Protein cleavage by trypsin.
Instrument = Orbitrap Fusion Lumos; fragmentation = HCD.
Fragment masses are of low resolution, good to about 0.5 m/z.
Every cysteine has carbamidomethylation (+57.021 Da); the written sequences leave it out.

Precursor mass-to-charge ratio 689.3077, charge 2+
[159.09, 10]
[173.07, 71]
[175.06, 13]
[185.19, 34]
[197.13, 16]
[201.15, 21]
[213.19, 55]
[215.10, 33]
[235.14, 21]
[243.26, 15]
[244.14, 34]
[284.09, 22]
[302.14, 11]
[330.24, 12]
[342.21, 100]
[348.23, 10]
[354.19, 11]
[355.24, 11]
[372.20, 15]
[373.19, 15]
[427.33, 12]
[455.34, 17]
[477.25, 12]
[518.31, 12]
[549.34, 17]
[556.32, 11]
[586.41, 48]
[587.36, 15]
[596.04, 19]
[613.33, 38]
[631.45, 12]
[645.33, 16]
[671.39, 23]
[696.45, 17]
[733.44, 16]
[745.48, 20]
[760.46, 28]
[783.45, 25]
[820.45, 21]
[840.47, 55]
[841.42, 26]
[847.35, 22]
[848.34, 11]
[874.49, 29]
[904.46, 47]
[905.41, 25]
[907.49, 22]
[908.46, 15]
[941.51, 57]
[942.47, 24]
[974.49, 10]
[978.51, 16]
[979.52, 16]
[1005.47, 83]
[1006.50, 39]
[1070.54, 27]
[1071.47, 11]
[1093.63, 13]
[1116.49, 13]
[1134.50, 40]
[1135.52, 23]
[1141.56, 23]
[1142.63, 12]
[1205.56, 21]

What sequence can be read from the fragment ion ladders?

From precursor m/z 689.3077 and charge 2+, the neutral mass comes to 1376.601 Da.

Series: y; read from: C-terminus; start: water plus a proton (19.018):
y1 175.06: +156.04 = R
y(n) 556.32: +381.26 = a gap (residues unknown)
y(n) 613.33: +57.01 = G
y(n) 760.46: +147.13 = F
y(n) 847.35: +86.89 = S
y(n) 904.46: +57.11 = G
y(n) 1005.47: +101.01 = T
y(n) 1134.50: +129.03 = E
y(n) 1205.56: +71.06 = A
Beyond the last y ion, up to the whole peptide (MH+): 172.05 = perhaps A + T, or D + G (order unknown)

Starting from a proton (1.007), the b series reads from the N-terminus:
b2 173.07: +172.06 = perhaps A + T, or D + G (order unknown)
b3 244.14: +71.07 = A
b4 373.19: +129.05 = E

These steps get as far as [172.06]AETGSFG[381.26]R, leaving the gaps open.

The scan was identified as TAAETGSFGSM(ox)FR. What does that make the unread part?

172.06 = TA (calculated 172.085)
381.26 = SM(ox)F (calculated 381.136)
Total: 1376.603 Da calculated, 1376.601 Da from the precursor.

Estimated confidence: high, 99%
Fragment annotation: {"b2+": 173.07, "y1+": 175.06, "b3+": 244.14, "b4+": 373.19, "y4+": 556.32, "y5+": 613.33, "y6+": 760.46, "y7+": 847.35, "y7+ M+1": 848.34, "y8+": 904.46, "y8+ M+1": 905.41, "y9+": 1005.47, "y9+ M+1": 1006.50, "y10-H2O+": 1116.49, "y10+": 1134.50, "y10+ M+1": 1135.52, "y11+": 1205.56}